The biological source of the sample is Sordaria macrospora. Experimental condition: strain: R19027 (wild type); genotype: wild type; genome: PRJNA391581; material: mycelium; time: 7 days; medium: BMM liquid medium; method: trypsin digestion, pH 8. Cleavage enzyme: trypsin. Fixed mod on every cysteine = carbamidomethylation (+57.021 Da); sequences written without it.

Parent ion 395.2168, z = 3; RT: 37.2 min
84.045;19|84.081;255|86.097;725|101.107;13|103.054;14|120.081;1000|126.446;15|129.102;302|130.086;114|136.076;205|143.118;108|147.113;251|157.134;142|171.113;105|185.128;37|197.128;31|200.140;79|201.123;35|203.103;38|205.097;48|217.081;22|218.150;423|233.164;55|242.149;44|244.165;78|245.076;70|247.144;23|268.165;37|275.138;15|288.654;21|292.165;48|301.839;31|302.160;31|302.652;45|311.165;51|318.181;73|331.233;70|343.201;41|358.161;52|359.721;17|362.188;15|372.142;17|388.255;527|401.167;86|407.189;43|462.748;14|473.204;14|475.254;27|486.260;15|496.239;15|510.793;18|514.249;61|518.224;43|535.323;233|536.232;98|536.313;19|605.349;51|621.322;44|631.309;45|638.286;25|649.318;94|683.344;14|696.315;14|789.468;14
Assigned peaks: [(147.113, "y1"), (218.150, "y2"), (331.233, "y3"), (388.255, "y4"), (535.323, "y5"), (268.165, "y5 2+"), (510.793, "y9 2+"), (292.165, "b2"), (407.189, "b3"), (536.232, "b4"), (649.318, "b5"), (129.102, "y1-H2O"), (130.086, "y1-NH3"), (200.140, "y2-H2O"), (201.123, "y2-NH3"), (275.138, "b2-NH3"), (518.224, "b4-H2O"), (631.309, "b5-H2O"), (621.322, "a5"), (143.118, "internal GI-CO"), (157.134, "internal IA-CO"), (171.113, "internal GI"), (185.128, "internal IA"), (205.097, "internal FG"), (217.081, "internal DE-CO"), (242.149, "internal GIA"), (245.076, "internal DE"), (318.181, "internal LFG"), (358.161, "internal DEL"), (84.045, "imm. E-H2O"), (84.081, "imm. K-NH3"), (86.097, "imm. L/I"), (101.107, "imm. K"), (120.081, "imm. F"), (136.076, "imm. Y")]
Possible peptides:
* YKDELFGIAK, 0.99
Calculated monoisotopic mass: 1182.6285 Da; Explained intensity: 86%; Bonds covered: 9 of 9; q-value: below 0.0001; Species: Sordaria macrospora